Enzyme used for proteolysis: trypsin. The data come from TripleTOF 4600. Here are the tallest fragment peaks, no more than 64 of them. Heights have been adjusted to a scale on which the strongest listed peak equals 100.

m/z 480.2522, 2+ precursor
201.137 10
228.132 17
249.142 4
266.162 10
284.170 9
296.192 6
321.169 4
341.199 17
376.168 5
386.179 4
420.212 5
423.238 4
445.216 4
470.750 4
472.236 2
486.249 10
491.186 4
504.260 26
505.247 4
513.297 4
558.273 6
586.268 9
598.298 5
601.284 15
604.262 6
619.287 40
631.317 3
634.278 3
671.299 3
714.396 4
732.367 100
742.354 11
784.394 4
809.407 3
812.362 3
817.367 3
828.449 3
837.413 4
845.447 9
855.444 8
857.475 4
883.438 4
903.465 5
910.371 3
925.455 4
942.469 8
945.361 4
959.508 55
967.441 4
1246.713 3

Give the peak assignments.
[(732.367, "y6"), (619.287, "y5"), (504.260, "y4"), (228.132, "b2"), (341.199, "y3"), (601.284, "y5-H2O"), (266.162, "y2-H2O"), (486.249, "y4-H2O"), (284.170, "y2"), (845.447, "y7"), (423.238, "y7++")]

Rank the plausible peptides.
{"NLIDYGHK": "99%"}

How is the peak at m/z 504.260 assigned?
mz=504.260; ion=y4; description=the last 4 residues (YGHK), charge 1+

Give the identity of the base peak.
m/z: 732.367 | Ion: y6 | Description: the last 6 residues (IDYGHK), charge 1+